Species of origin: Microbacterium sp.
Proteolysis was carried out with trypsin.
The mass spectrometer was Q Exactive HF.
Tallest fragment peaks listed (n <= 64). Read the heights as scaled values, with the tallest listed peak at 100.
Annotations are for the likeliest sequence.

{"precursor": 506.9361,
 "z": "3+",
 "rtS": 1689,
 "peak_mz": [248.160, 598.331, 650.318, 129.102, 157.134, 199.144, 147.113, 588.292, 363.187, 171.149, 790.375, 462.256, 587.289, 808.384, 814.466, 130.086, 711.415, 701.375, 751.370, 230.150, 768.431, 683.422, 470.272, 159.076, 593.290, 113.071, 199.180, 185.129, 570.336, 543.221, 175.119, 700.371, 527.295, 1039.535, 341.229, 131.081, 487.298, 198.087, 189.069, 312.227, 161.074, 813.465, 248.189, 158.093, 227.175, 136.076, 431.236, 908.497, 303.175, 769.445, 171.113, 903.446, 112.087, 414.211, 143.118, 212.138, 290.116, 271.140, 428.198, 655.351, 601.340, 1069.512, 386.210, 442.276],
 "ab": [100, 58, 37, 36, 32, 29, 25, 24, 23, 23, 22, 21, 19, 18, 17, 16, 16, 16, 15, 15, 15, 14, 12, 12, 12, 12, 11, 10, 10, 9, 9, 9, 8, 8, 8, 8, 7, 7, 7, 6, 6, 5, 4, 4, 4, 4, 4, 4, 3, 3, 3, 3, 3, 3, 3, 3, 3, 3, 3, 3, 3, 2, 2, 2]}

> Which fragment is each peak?
147.113 is y1 +K, 248.160 is y2 +T, 363.187 is y3 +D, 462.256 is y4 +V, 593.290 is y5 +M, 650.318 is y6 +G, 751.370 is y7 +T, 808.384 is y8 +G, 185.129 is b2 +AL, 341.229 is b3 +R, 470.272 is b4 +E, 598.331 is b5 +Q, 711.415 is b6 +L, 768.431 is b7 +G, 129.102 is y1-H2O, 130.086 is y1-NH3, 230.150 is y2-H2O, 790.375 is y8-H2O, 908.497 is b9-H2O, 1039.535 is b10-H2O, 157.134 is a2, 442.276 is a4, 570.336 is a5, 683.422 is a6, 131.081 is internal GT-CO, 143.118 is internal LG-CO, 159.076 is internal GT, 161.074 is internal GM-CO, 171.113 is internal LG, 189.069 is internal GM, 290.116 is internal TGM, 414.211 is internal REQ, 527.295 is internal LREQ, 112.087 is R-NH3 immonium

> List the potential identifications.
{"ALREQLGTGMVDTK": 0.99}

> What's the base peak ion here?
The annotation at m/z 248.160 is y2, which stands for the last 2 residues (TK), charge 1+.

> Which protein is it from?
Elongation factor Ts (tsf, A0A4Y3QPW3, Microbacterium testaceum), residues 11 to 24; it is shared, with other genes numbering 1.

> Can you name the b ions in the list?
b2, b3, b4, b5, b6 and b7.

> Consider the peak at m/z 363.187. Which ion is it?
The signal at m/z 363.187 corresponds to y3, namely the last 3 residues (DTK), charge 1+.